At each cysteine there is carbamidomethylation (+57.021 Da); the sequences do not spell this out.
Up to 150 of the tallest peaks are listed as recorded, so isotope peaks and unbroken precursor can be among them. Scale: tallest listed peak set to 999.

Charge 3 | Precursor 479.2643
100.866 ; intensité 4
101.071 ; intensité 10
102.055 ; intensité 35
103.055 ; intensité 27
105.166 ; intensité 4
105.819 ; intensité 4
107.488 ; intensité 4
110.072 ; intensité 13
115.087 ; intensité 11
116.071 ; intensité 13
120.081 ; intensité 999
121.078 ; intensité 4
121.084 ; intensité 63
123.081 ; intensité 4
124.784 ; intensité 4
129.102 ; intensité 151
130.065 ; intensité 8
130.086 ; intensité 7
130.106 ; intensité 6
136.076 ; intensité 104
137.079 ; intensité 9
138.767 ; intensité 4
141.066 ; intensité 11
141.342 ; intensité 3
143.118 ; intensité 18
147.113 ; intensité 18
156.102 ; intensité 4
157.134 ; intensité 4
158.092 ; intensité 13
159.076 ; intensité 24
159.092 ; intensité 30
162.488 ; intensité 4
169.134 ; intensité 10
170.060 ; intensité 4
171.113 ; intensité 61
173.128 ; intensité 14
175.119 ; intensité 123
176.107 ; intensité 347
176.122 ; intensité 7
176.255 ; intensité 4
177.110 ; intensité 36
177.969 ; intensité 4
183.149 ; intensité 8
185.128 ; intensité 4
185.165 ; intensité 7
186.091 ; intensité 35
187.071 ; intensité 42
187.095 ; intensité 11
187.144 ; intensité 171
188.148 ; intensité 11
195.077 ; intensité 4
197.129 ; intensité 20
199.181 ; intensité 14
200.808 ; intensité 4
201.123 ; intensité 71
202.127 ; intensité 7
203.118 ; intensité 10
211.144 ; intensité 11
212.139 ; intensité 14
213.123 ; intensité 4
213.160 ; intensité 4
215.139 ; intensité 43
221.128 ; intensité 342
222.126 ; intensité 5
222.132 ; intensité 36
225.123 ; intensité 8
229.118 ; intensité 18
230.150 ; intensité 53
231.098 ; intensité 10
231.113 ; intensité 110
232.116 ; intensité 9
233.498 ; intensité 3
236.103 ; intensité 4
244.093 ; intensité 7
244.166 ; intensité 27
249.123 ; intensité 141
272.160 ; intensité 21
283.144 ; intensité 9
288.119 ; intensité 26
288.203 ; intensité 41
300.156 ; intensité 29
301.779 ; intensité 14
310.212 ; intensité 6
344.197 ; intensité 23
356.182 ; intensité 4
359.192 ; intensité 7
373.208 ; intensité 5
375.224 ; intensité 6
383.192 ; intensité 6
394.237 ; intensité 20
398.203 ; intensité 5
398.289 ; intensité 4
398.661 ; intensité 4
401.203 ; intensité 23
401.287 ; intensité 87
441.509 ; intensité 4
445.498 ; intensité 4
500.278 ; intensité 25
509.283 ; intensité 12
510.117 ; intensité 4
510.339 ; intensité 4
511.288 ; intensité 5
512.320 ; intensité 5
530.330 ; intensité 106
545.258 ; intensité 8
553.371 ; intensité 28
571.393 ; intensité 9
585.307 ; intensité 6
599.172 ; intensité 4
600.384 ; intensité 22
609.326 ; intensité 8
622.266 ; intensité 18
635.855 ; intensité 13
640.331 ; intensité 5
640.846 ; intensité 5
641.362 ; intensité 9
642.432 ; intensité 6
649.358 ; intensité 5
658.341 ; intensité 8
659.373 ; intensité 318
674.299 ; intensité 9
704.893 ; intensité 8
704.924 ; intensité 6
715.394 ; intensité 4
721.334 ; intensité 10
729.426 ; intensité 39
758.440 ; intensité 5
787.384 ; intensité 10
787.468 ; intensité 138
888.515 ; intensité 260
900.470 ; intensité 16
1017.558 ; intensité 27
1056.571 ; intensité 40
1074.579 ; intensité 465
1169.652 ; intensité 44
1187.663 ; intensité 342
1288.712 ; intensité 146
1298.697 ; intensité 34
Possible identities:
1) FTLGETKEELLR (very high)
Modifications: none
Elemental formula: C64H106N16O21
Cleavages seen: 11 of 11
Peaks accounted for: imm. F at 120.081; y9 at 1074.579; a2 at 221.128; y10 at 1187.663; y5 at 659.373; y7 at 888.515; int. TL-CO at 187.144; y11 at 1288.712; b2 at 249.123; y6 at 787.468; y1 at 175.119; b2-H2O at 231.113; y4 at 530.330; y3 at 401.287; imm. F isotope at 121.084; int. LG at 171.113; int. TK at 230.150; y10-H2O at 1169.652; int. TL at 215.139; int. GE at 187.071; y2 at 288.203; y9-H2O at 1056.571; a2 isotope at 222.132; imm. E at 102.055; int. LGE at 300.156; y8 at 1017.558; int. GET at 288.119; y8-H2O++ at 500.278; int. GE-CO at 159.076; b3-H2O at 344.197; int. TLGE at 401.203; int. TLG at 272.160; y6++ at 394.237; int. TL-H2O at 197.129; int. LG-CO at 143.118; int. TK-H2O at 212.139; y11-H2O++ at 635.855; y1-NH3 at 158.092; y8++ at 509.283; int. TL-CO isotope at 188.148; int. ET at 231.098; y5-H2O at 641.362; b2-H2O isotope at 232.116; int. ETK at 359.192; y1 isotope at 176.122; y4-H2O at 512.320

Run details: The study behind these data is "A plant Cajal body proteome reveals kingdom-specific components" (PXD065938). The material is from Nicotiana benthamiana. Formaldehyde-fixed leaves; FANS then FAPS of CoilinA-GFP particles, ultracentrifugation; or TurboID biotin labelling with streptavidin enrichment. SDS-PAGE in-gel digestion, C18 StageTips; nanoLC-MS/MS on Exploris 480 (top20 HCD) or Q Exactive HF (top7). For digestion, trypsin was used. The software merged each recognised isotope cluster into one peak at charge 1.